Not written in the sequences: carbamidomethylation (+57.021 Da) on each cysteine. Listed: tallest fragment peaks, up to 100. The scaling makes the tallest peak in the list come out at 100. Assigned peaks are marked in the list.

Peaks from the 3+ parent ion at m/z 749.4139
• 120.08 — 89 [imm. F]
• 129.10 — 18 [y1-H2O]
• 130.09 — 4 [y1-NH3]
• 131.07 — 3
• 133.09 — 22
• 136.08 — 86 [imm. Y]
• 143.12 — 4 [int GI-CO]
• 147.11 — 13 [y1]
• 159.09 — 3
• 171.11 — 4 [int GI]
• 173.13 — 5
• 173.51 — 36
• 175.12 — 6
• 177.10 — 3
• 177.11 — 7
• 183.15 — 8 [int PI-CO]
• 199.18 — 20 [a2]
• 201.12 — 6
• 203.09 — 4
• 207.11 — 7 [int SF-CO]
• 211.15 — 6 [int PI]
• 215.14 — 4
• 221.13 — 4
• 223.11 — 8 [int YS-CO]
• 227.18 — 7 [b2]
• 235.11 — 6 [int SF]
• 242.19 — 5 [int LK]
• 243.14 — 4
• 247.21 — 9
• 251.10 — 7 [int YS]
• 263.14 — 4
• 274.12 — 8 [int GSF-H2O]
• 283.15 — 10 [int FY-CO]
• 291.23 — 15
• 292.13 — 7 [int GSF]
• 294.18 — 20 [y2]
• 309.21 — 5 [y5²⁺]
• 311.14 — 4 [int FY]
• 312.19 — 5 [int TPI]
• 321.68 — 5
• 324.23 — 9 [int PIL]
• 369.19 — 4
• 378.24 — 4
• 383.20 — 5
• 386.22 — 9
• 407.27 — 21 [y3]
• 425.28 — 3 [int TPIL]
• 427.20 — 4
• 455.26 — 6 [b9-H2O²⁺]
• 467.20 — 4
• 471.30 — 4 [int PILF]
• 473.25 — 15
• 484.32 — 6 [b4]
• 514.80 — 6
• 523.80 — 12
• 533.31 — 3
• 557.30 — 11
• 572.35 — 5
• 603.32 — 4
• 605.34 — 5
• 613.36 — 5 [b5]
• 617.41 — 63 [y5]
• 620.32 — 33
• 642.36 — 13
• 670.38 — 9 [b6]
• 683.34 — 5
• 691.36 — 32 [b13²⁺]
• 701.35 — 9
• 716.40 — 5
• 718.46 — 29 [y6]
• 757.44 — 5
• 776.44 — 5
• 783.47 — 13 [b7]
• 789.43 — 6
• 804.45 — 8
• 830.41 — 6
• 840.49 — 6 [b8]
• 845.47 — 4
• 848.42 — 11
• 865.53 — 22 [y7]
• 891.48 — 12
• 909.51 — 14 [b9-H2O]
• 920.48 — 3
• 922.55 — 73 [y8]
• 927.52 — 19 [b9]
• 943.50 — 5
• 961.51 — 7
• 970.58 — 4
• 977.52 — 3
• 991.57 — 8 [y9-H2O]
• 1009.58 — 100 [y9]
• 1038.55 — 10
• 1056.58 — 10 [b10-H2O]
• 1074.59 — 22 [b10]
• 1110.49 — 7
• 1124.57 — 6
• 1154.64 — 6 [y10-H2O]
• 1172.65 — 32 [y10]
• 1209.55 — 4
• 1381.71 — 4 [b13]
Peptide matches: {"ILKEEGIGSFYSGFTPILFK": 0.99}
Mods: none; Formula: C109H164N22O29; Theoretical neutral mass: 2245.2035 Da; Precursor mass error: +7.3 ppm; Bond coverage: 16 of 19; Taxon: Saccharomyces cerevisiae; Observed mass: 2245.220 Da; Stretches of unproven order: K3-E4, P16-I17

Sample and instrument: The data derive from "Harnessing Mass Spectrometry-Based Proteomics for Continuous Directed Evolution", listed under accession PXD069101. Sample origin: Saccharomyces cerevisiae. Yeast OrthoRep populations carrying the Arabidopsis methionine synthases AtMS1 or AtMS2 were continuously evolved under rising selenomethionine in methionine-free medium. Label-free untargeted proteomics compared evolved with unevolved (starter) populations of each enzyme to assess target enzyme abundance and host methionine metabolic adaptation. Recorded for this sample: method: nano C18 LC, Orbitrap Fusion DDA, label-free. Peptides were generated by digestion with trypsin. Tandem mass spectra were obtained by HCD.